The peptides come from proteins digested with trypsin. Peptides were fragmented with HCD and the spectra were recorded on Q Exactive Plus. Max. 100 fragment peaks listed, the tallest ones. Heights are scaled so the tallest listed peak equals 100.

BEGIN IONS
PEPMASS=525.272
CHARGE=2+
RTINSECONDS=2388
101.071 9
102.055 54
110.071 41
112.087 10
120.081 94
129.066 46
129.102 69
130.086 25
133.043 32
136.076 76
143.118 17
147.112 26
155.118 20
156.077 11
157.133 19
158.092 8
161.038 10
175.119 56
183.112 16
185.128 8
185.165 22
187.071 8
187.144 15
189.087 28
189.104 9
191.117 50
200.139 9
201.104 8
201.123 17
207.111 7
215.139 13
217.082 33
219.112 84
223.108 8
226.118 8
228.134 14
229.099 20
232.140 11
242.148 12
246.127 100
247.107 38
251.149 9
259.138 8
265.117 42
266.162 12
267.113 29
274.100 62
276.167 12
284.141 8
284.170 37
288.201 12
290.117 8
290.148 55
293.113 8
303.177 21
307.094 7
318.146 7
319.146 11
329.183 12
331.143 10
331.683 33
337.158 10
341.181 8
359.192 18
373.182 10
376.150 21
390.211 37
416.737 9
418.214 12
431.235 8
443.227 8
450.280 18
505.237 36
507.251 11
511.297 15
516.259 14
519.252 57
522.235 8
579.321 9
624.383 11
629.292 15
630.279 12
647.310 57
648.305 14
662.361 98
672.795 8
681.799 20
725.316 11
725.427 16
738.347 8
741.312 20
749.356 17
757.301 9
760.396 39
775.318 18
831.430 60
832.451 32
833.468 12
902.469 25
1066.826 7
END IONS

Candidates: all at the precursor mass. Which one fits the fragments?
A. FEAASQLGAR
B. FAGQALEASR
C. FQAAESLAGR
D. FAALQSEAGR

Answer: D, FAALQSEAGR. Matching b and y ions: 3 for A, 4 for B, 5 for C and 10 for D.

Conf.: high
What each peak is: imm Q 101.07; imm E 102.06; imm R-NH3 112.09; imm F 120.08; y1-NH3 158.09; y1 175.12; a2 191.12; b2-H2O 201.10; b2 219.11; y2 232.14; b3 290.15; y3 303.18; int LQS 329.18; y9-NH3++ 443.23; y5 519.25; y6-NH3 630.28; y6 647.31; y7 760.40; y8 831.43; y9 902.47